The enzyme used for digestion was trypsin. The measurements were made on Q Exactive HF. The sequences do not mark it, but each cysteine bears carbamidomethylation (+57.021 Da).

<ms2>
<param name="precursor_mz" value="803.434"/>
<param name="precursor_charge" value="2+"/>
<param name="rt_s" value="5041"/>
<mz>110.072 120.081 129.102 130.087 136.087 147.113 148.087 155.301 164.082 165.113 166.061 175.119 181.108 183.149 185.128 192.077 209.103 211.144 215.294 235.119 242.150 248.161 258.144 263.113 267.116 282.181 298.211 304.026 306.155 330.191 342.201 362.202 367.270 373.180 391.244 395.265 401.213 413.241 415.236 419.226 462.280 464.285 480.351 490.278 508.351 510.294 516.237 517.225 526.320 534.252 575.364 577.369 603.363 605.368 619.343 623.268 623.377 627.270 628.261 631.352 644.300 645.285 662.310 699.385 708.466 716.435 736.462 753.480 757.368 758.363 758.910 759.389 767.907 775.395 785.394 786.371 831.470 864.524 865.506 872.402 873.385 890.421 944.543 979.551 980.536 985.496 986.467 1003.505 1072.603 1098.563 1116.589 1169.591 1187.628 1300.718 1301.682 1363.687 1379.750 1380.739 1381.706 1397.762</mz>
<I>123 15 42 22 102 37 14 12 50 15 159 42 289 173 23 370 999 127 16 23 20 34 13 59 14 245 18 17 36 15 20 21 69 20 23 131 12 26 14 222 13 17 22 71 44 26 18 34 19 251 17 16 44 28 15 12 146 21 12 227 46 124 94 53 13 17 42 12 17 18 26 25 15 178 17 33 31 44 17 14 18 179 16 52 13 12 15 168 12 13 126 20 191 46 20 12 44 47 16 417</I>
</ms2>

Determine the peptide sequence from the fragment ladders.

Precursor neutral mass is 1604.853 Da (m/z 803.434, charge state 2+).

y ions in order from the C-terminus, measured from water plus a proton (19.018):
y1 147.113: +128.095 = K
y2 248.161: +101.048 = T
y3 362.202: +114.041 = N
y4 419.226: +57.024 = G
y5 534.252: +115.026 = maybe D
y6 662.310: +128.058 = Q
y7 775.395: +113.085 = L/I
y8 890.421: +115.026 = D
y9 1003.505: +113.084 = L/I
y10 1116.589: +113.084 = L/I
y12 1300.718: +184.129 = a mass that would fit A + L/I
y13 1397.762: +97.044 = P
The whole peptide (MH+) lies 208.10 above the last y ion, matching a mass that would fit A + H

b-ion series, N-terminus onward, starting at 1.007 (a proton):
b2 209.103: +208.096 = a mass that would fit A + H
b3 306.155: +97.052 = P
b5 490.278: +184.123 = a mass that would fit A + L/I
b6 603.363: +113.085 = L/I
b7 716.435: +113.072 = L/I
b8 831.470: +115.035 = D
b9 944.543: +113.073 = L/I
b10 1072.603: +128.060 = Q
b11 1187.628: +115.025 = maybe D

Reading, N- to C-terminus: <gap 208.096>P<gap 184.123>LLDLQ<gap 115.025>GNTK (unresolved stretches are given as masses). I and L are not distinguished.

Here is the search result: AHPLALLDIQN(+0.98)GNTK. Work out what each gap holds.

The gap of 208.096 is AH, calculated 208.096.
The gap of 184.123 is LA, calculated 184.121.
The gap of 115.025 is N(+0.98), calculated 115.027.
Total: 1604.852 Da calculated, 1604.853 Da from the precursor.

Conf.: near certain
Assignments:
147.113: y1+
248.161: y2+
362.202: y3+
419.226: y4+
534.252: y5+
662.310: y6+
775.395: y7+
890.421: y8+
1003.505: y9+
1116.589: y10+
1300.718: y12+
1397.762: y13+
699.385: y13++
767.907: y14++
209.103: b2+
306.155: b3+
490.278: b5+
603.363: b6+
716.435: b7+
831.470: b8+
944.543: b9+
1072.603: b10+
1187.628: b11+
129.102: y1-H2O+
130.087: y1-NH3+
401.213: y4-H2O+
516.237: y5-H2O+
517.225: y5-NH3+
644.300: y6-H2O+
645.285: y6-NH3+
758.363: y7-NH3+
872.402: y8-H2O+
873.385: y8-NH3+
985.496: y9-H2O+
986.467: y9-NH3+
1098.563: y10-H2O+
1379.750: y13-H2O+
1380.739: y13-NH3+
758.910: y14-H2O++
759.389: y14-NH3++
181.108: a2+
462.280: a5+
575.364: a6+
183.149: PL-CO internal
185.128: LA internal
211.144: PL internal
235.119: HP internal
242.150: IQ internal
282.181: PLA internal
298.211: LAL internal
342.201: LLD internal
395.265: PLAL internal
413.241: ALLD internal
508.351: PLALL internal
623.377: PLALLD internal
110.072: imm(H)